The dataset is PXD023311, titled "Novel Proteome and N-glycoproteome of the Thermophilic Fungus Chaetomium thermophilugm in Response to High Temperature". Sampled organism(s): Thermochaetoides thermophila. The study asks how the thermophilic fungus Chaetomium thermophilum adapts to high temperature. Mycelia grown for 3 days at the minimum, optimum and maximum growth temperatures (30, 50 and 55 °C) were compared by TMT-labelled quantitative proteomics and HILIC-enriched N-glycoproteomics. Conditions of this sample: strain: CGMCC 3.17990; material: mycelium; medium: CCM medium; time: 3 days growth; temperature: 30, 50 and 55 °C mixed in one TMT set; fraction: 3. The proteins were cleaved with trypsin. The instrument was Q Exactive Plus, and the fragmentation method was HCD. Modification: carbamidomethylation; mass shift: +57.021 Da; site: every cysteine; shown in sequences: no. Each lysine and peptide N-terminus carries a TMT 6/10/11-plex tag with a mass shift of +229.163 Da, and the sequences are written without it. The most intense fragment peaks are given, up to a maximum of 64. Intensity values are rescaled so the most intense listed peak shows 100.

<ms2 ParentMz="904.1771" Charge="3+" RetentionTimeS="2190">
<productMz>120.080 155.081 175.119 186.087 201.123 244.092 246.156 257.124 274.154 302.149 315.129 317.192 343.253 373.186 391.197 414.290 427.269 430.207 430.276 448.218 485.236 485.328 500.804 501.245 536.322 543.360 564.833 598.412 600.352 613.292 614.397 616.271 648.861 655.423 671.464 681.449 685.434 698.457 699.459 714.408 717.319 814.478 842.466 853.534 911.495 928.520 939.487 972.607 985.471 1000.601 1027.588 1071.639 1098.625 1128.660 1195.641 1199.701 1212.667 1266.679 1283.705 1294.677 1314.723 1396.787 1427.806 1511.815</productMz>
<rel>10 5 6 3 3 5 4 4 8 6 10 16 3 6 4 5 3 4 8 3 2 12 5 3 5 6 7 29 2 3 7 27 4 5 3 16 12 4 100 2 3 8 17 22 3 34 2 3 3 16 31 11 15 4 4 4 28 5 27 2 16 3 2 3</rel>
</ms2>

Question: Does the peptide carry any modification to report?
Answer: The answer is no.

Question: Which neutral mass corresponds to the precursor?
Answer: Neutral mass: 2709.509 Da; formula: (m/z − 1.00728) × 3.

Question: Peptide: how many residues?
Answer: Length: 26 residues.

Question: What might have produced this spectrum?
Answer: LAALTPGFAGADIANAVNEAALIAAR (firm)

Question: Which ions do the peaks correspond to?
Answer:
- immonium F, 120.080
- int PG, 155.081
- y1, 175.119
- int AN, 186.087
- int NE, 244.092
- y2, 246.156
- int ANA, 257.124
- int PGF, 302.149
- int NEA, 315.129
- y3, 317.192
- b1, 343.253
- int PGFA, 373.186
- b2, 414.290
- int PGFAG, 430.207
- y4, 430.276
- b3, 485.328
- int PGFAGA, 501.245
- y5, 543.360
- b4, 598.412
- y6, 614.397
- a5, 671.464
- b5-H2O, 681.449
- y7, 685.434
- b5, 699.459
- y8, 814.478
- b7, 853.534
- y9-NH3, 911.495
- y9, 928.520
- a8, 972.607
- b8, 1000.601
- y10, 1027.588
- b9, 1071.639
- y11, 1098.625
- b10, 1128.660
- y12-NH3, 1195.641
- b11, 1199.701
- y12, 1212.667
- y13-NH3, 1266.679
- y13, 1283.705
- b12, 1314.723
- y14, 1396.787
- b13, 1427.806
- y15, 1511.815

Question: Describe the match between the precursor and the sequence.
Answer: The mass error is +2.9 ppm, as the calculated m/z is 904.1745.